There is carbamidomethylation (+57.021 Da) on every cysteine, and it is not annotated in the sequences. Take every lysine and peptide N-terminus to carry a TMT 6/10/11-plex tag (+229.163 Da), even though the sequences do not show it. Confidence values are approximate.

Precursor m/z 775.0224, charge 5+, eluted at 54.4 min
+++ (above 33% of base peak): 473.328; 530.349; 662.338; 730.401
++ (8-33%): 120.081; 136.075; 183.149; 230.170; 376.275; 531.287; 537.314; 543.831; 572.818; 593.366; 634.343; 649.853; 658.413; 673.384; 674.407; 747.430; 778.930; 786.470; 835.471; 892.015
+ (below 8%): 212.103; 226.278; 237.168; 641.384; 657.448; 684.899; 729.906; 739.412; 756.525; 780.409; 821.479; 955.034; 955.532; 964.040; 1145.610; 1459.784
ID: KELEQVCNPIISGLYQGAGGPGPGGFGAQGPK
P(correct): 0.90
Modified residues: only the fixed ones
Formula: C164[13C]12H279N42[15N]3O50S
Precursor error: +1.3 ppm
Bond coverage: 15 of 31
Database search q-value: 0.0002
Protein match: Heat shock 70 kDa protein 1A (HSPA1A, P0DMV8)
Peaks accounted for:
120.081  imm(F)
136.075  imm(Y)
212.103  int NP
230.170  whole tag
237.168  y2++
376.275  y1
473.328  y2
530.349  y3
543.831  b5++
572.818  y10++
593.366  b6++
641.384  y4-NH3
649.853  y12++
658.413  y4
673.384  b7++
730.401  b8++
778.930  b9++
786.470  y6
835.471  b10++
892.015  b11++
955.034  b13-H2O++
955.532  b13-NH3++
964.040  b13++
1459.784  b8

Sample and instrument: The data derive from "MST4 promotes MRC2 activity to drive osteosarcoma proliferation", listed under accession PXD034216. The sample originates from Homo sapiens. Sample conditions: strain: SaOS-2; material: osteosarcoma cells; tmt mix: MST4 overexpression and empty vector control, three replicates each. The proteins were cleaved with trypsin. Instrument: Orbitrap Fusion; fragmentation: HCD.